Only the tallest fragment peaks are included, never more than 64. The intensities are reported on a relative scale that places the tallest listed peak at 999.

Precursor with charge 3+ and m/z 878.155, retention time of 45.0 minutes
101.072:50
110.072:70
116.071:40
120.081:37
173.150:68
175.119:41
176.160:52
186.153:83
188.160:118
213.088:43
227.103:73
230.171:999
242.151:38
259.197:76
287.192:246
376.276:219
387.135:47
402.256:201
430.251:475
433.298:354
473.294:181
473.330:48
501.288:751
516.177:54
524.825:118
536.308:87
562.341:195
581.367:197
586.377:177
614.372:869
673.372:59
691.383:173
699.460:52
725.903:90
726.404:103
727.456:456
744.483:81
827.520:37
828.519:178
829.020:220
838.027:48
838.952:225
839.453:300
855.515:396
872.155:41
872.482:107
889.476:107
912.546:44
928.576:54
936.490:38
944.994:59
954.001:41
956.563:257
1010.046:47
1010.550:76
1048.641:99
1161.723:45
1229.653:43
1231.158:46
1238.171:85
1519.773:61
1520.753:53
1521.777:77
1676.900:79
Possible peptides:
  (tmt)-GE(me)ALLQTPEC(cam)EIK(tmt)EEGK(tmt) (high, 90%)
Modified residues: a TMT 6/10/11-plex tag on the N-terminus, methylation on E2, carbamidomethylation on C10, a TMT 6/10/11-plex tag on K13 and a TMT 6/10/11-plex tag on K17; Molecular formula: C106[13C]12H197N24[15N]3O37S; Monoisotopic mass: 2631.4398 Da; Matched intensity: 82%; Cleavages seen: 14 of 16; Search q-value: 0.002; Neutral mass: 2631.443 Da
What each peak is: imm Q at 101.072, internal PE at 227.103, intact tag at 230.171, internal LQ at 242.151, a1 at 259.197, b1 at 287.192, y1 at 376.276, internal PEC(cam) at 387.135, a2 at 402.256, b2 at 430.251, y2 at 433.298, a3 at 473.294, b3 at 501.288, internal PEC(cam)E at 516.177, y5++ at 524.825, y3 at 562.341, y6++ at 581.367, a4 at 586.377, b4 at 614.372, y4-H2O at 673.372, y4 at 691.383, a5 at 699.460, y8++ at 725.903, y8++ 13C at 726.404, b5 at 727.456, a6 at 827.520, y10++ at 838.952, y10++ 13C at 839.453, b6 at 855.515, prec-H2O+++ at 872.155, prec-NH3+++ at 872.482, y11++ at 889.476, y12-NH3++ at 944.994, b7 at 956.563, y13++ at 1010.046, y13++ 13C at 1010.550, y5 at 1048.641, y6 at 1161.723, y10 at 1676.900

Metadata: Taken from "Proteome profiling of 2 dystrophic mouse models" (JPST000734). The sample under study is from Mus musculus. Experimental condition: strain: C57BL/6 background; material: tibialis anterior muscle; health: mixed: healthy and Duchenne muscular dystrophy models; time: 80 weeks of age; multiplexed genotypes: wild type, mdx, mdx52 (3 mice each); fraction: IEF fraction 57. Proteolysis: trypsin. Acquired on Q Exactive with HCD.